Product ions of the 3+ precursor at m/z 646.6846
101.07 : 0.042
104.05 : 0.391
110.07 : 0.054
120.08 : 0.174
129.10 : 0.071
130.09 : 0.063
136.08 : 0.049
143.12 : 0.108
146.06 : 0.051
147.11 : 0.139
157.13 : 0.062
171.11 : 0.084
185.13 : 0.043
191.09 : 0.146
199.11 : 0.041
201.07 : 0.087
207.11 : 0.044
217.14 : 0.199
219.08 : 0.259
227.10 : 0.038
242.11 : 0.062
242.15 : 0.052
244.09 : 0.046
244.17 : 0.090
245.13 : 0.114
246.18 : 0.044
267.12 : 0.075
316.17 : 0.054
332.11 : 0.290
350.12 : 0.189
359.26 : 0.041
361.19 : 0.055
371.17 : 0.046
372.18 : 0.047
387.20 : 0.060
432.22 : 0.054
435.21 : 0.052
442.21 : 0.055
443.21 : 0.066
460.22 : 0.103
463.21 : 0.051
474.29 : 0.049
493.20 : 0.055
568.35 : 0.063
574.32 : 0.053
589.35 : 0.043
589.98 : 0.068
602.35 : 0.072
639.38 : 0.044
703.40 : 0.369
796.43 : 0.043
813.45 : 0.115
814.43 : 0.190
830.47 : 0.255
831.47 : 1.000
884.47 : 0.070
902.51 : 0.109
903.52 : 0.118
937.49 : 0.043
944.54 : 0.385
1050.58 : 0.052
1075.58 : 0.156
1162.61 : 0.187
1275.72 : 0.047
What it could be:
#1 VAPEEHPT(-18.01)LLTEAPLNPK - speculative, 10%
#2 VAPEEHPTLLT(-18.01)EAPLNPK - speculative, 10%
#3 VAPE(-18.01)EHPTLLTEAPLNPK - speculative, 5%
#4 VAPEEHPTLLTE(-18.01)APLNPK - speculative, 5%
Measured neutral mass: 1937.032 Da
Assigned peaks (first sequence):
101.07 : 0.042 unknown
104.05 : 0.391 unknown
110.07 : 0.054 H immonium
120.08 : 0.174 unknown
129.10 : 0.071 y(1)-18
130.09 : 0.063 y(1)-17
136.08 : 0.049 unknown
143.12 : 0.108 a(2)
146.06 : 0.051 unknown
147.11 : 0.139 y(1)
157.13 : 0.062 unknown
171.11 : 0.084 b(2)
185.13 : 0.043 unknown
191.09 : 0.146 unknown
199.11 : 0.041 unknown
201.07 : 0.087 unknown
207.11 : 0.044 unknown
217.14 : 0.199 unknown
219.08 : 0.259 unknown
227.10 : 0.038 unknown
242.11 : 0.062 unknown
242.15 : 0.052 unknown
244.09 : 0.046 unknown
244.17 : 0.090 y(2)
245.13 : 0.114 unknown
246.18 : 0.044 unknown
267.12 : 0.075 unknown
316.17 : 0.054 unknown
332.11 : 0.290 unknown
350.12 : 0.189 unknown
359.26 : 0.041 unknown
361.19 : 0.055 unknown
371.17 : 0.046 unknown
372.18 : 0.047 unknown
387.20 : 0.060 unknown
432.22 : 0.054 unknown
435.21 : 0.052 unknown
442.21 : 0.055 unknown
443.21 : 0.066 unknown
460.22 : 0.103 unknown
463.21 : 0.051 unknown
474.29 : 0.049 unknown
493.20 : 0.055 unknown
568.35 : 0.063 y(5)
574.32 : 0.053 unknown
589.35 : 0.043 unknown
589.98 : 0.068 y(16)(3+)
602.35 : 0.072 unknown
639.38 : 0.044 y(6)
703.40 : 0.369 unknown
796.43 : 0.043 unknown
813.45 : 0.115 unknown
814.43 : 0.190 unknown
830.47 : 0.255 unknown
831.47 : 1.000 unknown
884.47 : 0.070 y(16)(2+)
902.51 : 0.109 unknown
903.52 : 0.118 unknown
937.49 : 0.043 unknown
944.54 : 0.385 unknown
1050.58 : 0.052 unknown
1075.58 : 0.156 unknown
1162.61 : 0.187 unknown
1275.72 : 0.047 y(12)

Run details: Derived from Homo sapiens. Sample details: run type: pooled QC; method: Q Exactive HF-X, label-free data-dependent acquisition, unfractionated. enzyme=trypsin. The experiment used HCD for fragmentation.